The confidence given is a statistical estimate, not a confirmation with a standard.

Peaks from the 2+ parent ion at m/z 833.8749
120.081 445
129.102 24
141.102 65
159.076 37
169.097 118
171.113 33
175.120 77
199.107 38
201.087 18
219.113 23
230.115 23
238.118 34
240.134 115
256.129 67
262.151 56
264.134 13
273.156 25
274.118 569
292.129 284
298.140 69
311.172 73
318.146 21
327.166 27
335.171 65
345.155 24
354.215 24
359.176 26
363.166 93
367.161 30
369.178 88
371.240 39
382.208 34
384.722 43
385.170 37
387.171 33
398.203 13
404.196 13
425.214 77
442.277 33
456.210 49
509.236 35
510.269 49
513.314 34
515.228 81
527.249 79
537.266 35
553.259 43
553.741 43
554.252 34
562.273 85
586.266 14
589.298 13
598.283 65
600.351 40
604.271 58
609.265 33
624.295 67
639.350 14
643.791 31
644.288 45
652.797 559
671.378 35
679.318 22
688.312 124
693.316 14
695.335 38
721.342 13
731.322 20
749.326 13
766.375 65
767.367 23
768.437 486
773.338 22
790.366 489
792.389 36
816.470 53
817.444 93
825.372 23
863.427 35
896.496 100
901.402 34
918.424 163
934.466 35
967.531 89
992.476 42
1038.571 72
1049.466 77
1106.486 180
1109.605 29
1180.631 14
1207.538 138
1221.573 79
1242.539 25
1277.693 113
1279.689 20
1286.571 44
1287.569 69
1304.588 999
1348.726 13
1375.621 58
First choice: GSFAPTGMQPMHYSR [0.99]
Modified residues: none
Molecular formula: C72H107N21O21S2
Precursor mass error: -2.4 ppm
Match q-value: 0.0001
Observed mass: 1665.735 Da
Stretches of unproven order: G1-F3
What each peak is: 1304.588: y11; 274.118: b3-H2O; 652.797: y11++; 790.366: y6; 120.081: imm(F); 292.129: b3; 1106.486: y9; 918.424: y7; 1207.538: y10; 688.312: y12++; 169.097: internal-AP; 363.166: b4; 562.273: y4; 515.228: internal-PTGMQ; 425.214: y3; 1049.466: y8; 175.120: y1; 1287.569: y11-NH3; 256.129: internal-PTG; 141.102: internal-AP-CO; 335.171: a4; 604.271: y10++; 1375.621: y12; 262.151: y2; 644.288: y11-NH3++; 1286.571: y11-H2O; 553.741: y9++; 199.107: internal-PT; 159.076: internal-TG; 238.118: internal-PTG-H2O; 901.402: y7-NH3; 387.171: internal-PTGM; 171.113: internal-PT-CO; 643.791: y11-H2O++; 327.166: internal-APTG; 1242.539: b12; 345.155: b4-H2O; 219.113: internal-FA; 773.338: y6-NH3; 731.322: b8-H2O; 693.316: y5; 264.134: a3; 749.326: b8

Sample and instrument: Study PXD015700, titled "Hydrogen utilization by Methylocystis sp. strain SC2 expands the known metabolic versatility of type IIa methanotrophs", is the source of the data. Sampled organism(s): Methylocystis hydrogenophila. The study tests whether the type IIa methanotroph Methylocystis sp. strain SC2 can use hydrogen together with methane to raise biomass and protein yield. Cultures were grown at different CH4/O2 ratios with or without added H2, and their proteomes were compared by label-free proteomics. Experimental condition: strain: SC2; material: cells. The protein sample was treated with trypsin for digestion. Spectrometer: Q Exactive.